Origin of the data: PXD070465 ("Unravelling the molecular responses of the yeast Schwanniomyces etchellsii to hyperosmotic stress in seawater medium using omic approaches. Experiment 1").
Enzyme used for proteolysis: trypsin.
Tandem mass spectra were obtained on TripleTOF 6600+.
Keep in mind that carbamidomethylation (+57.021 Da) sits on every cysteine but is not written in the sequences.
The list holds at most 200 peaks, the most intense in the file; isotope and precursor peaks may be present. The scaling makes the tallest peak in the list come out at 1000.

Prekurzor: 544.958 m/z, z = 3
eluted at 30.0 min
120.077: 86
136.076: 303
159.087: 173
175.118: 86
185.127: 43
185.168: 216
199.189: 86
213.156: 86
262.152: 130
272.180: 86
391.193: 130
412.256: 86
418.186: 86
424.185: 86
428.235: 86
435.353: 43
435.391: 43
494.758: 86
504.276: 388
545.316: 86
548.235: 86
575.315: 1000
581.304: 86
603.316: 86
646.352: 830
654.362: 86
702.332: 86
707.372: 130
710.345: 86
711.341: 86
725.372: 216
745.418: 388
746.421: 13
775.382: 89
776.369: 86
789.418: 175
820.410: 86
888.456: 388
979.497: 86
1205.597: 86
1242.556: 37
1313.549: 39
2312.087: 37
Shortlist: {"VIQSPEAYVAALESR": 0.99}
Mods: none
Share of listed intensity explained: 69%
Backbone bonds with an ion: 10 of 14
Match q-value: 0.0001
Measured neutral mass: 1631.852 Da
Order taken from the database: V1-I2, Q3-S4, P5-A7
Peak identities:
136.076 imm. Y
175.118 y(1)
185.127 internal AL
185.168 a(2)
213.156 b(2)
262.152 y(2)
391.193 y(3)
504.276 y(4)
575.315 y(5)
603.316 y(11)(2+)
646.352 y(6)
702.332 y(13)-NH3(2+)
707.372 b(7)-H2O
725.372 b(7)
745.418 y(7)
746.421 y(7)+i
888.456 b(8)
1205.597 y(11)